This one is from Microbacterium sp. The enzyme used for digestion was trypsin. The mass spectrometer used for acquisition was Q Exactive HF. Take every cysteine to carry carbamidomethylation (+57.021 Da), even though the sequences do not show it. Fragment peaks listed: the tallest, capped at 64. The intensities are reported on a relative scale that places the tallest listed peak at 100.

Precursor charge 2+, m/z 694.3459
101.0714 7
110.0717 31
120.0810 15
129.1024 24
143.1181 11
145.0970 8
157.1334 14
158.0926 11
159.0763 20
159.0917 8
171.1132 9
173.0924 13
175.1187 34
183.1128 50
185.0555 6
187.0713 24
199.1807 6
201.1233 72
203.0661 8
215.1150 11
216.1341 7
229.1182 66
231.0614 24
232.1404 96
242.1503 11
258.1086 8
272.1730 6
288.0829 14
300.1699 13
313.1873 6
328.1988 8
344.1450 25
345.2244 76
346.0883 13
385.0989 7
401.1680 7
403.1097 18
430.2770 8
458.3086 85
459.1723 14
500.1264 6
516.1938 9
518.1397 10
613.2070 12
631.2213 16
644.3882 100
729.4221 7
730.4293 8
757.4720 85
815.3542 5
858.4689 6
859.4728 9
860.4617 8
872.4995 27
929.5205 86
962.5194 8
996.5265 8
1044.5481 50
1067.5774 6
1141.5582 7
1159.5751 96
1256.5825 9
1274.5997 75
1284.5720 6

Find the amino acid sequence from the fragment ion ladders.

With a charge of 2+, the precursor at m/z 694.3459 amounts to 1386.677 Da as a neutral molecule.

y series from the C-terminal end, starting value H2O + H+ (19.018):
y1 175.1187: +156.1009 = R
y2 232.1404: +57.0217 = G
y3 345.2244: +113.0840 = L/I
y4 458.3086: +113.0842 = L/I
y5 644.3882: +186.0796 = W
y6 757.4720: +113.0838 = L/I
y7 872.4995: +115.0275 = D
y8 929.5205: +57.0210 = G
y9 1044.5481: +115.0276 = D
y10 1159.5751: +115.0270 = D
y11 1274.5997: +115.0246 = D
Taking the last y ion from MH+ leaves 113.08 = L/I

With a proton (1.007) as the starting point, the b ladder from the N-terminus reads:
b2 229.1182: +228.1109 = a mass that would fit D + L/I, or E + V, or M + P
b3 344.1450: +115.0268 = D
b4 459.1723: +115.0273 = D
b5 516.1938: +57.0215 = G
b6 631.2213: +115.0275 = D

Peptide matched to the spectrum: LDDDGDLWLLGR, computed mass 1386.678 Da. These steps cannot tell L from I.

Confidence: 0.99
Marked peaks: 644.3882: y5 | 1159.5751: y10 | 232.1404: y2 | 929.5205: y8 | 458.3086: y4 | 757.4720: y6 | 345.2244: y3 | 1274.5997: y11 | 201.1233: a2 | 229.1182: b2 | 1044.5481: y9 | 175.1187: y1 | 872.4995: y7 | 344.1450: b3 | 231.0614: int(DD) | 403.1097: int(DDDG) | 631.2213: b6 | 288.0829: int(DDG) | 459.1723: b4 | 300.1699: int(LW) | 346.0883: int(DDD) | 613.2070: b6-H2O | 143.1181: int(LG-CO) | 215.1150: y2-NH3 | 158.0926: y1-NH3 | 1256.5825: y11-H2O | 171.1132: int(LG) | 516.1938: b5 | 159.0917: immonium W | 203.0661: int(DD-CO) | 328.1988: y3-NH3 | 401.1680: int(DGDL) | 1141.5582: y10-H2O
Likely also present: DAASKNIAQIAHEIADLAAR, charge 3, m/z 693.37; its peaks: 187.0713: b2 | 258.1086: b3 | 430.2770: y4 | 729.4221: y7 | 858.4689: y8